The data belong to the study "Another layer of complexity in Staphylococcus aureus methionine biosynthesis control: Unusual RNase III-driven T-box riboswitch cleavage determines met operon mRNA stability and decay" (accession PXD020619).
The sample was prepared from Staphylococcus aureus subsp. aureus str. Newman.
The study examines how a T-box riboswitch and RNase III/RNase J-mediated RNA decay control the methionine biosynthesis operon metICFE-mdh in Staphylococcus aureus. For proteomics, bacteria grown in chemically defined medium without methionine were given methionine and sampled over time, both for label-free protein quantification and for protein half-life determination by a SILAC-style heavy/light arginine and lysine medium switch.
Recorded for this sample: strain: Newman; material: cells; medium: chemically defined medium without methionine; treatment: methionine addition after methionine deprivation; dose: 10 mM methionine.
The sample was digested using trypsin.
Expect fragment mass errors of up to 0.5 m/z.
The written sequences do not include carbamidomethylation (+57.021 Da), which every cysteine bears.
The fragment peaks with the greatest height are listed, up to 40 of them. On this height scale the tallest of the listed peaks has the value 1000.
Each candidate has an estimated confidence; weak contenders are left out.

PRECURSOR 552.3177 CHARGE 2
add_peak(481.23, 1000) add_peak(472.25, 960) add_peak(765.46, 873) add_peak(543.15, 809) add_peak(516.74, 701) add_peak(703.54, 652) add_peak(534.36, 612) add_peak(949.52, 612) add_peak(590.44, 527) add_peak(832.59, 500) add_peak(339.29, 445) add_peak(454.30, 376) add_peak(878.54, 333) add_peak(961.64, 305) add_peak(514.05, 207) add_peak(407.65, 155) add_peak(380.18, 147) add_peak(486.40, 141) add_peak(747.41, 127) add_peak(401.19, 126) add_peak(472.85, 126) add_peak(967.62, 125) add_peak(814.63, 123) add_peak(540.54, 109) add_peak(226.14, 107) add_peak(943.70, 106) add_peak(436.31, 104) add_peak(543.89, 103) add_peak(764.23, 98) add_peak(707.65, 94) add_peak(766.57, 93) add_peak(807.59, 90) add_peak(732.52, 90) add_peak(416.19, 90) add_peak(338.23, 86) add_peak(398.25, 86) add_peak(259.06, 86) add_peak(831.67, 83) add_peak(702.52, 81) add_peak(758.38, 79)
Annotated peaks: 226.14 = y2 | 339.29 = y3 | 454.30 = y4 | 590.44 = y5 | 703.54 = y6 | 832.59 = y7 | 961.64 = y8 | 481.23 = y8^2 | 516.74 = y9^2 | 401.19 = b4 | 765.46 = b7 | 878.54 = b8 | 949.52 = b9 | 436.31 = y4-H2O | 814.63 = y7-H2O | 747.41 = b7-H2O | 543.15 = p-H2O^2 | 766.57 = b7 isotope
Best match: AAEELK[+8.0142]DIAK[+8.0142]
Certainty: 99%
Elemental formula: C35[13C]12H82N8[15N]4O17
Error: +0.3 ppm
Explained intensity: 68%
Backbone bonds with an ion: 9 of 9
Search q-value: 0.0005
Protein match: Probable manganese-dependent inorganic pyrophosphatase (ppaC, P65752)
Location: 165-174
Taxon: Staphylococcus aureus
Neutral mass: 1102.621 Da
Order taken from the database: none